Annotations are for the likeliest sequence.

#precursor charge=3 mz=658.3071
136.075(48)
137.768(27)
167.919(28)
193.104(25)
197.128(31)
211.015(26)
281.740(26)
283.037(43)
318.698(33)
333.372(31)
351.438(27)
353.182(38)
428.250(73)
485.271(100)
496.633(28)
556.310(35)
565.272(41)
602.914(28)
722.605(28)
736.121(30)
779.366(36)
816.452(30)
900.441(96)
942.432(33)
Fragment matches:
428.250,y4
485.271,y5 +G
556.310,y6 +A
900.441,y9 +SEQ
565.272,b5
779.366,b7 +VD
942.432,b8 +Y
136.075,imm(Y)
Match: EQHGIVDYMSEQAGPPSK
Confidence: 0.90
Molecular formula: C84H129N23O30S; Monoisotopic mass: 1971.8996 Da; Intensity explained: 49%; Backbone bonds with an ion: 7 of 17; Taxon: Sparus aurata; Precursor neutral mass: 1971.899 Da; Residues the ladder does not order: E1-I5, V6-D7, S10-Q12, P15-K18

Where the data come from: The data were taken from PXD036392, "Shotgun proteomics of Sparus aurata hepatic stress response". Sample: Sparus aurata. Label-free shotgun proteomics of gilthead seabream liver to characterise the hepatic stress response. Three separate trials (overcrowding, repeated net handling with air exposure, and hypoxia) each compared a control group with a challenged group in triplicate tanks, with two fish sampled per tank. The sample: material: liver; trial: overcrowding; time: 54 days. Digest: trypsin. Source instrument: Q Exactive.